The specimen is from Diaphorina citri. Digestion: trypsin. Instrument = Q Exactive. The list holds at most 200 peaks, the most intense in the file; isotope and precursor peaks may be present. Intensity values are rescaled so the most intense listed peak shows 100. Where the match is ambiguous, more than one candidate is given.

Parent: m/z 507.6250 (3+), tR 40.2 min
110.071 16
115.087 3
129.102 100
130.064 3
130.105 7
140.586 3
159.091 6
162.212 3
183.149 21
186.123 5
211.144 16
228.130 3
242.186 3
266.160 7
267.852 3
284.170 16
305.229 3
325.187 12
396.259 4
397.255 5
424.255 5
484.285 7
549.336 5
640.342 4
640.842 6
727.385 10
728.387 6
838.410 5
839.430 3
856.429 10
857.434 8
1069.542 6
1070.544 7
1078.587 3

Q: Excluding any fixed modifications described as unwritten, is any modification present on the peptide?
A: The answer is no.

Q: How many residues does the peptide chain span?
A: 13 residues in total.

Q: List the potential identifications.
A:
* IKPLNVEGWSIHK (0.99)

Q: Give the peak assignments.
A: Imm-H (110.071); y1-H2O (129.102); y1-H2O M+1 (130.105); Imm-W (159.091); b2 (242.186); y2-H2O (266.160); y2 (284.170); int. PLN (325.187); y3 (397.255); int. PLNV (424.255); y4 (484.285); b5-NH3 (549.336); y11^2 (640.342); y11^2 M+1 (640.842); y6 (727.385); y6 M+1 (728.387); y7-H2O (838.410); y7 (856.429); y7 M+1 (857.434); y9 (1069.542); y9 M+1 (1070.544)

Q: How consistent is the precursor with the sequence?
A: With a calculated m/z of 507.6243, the error comes to +1.4 ppm.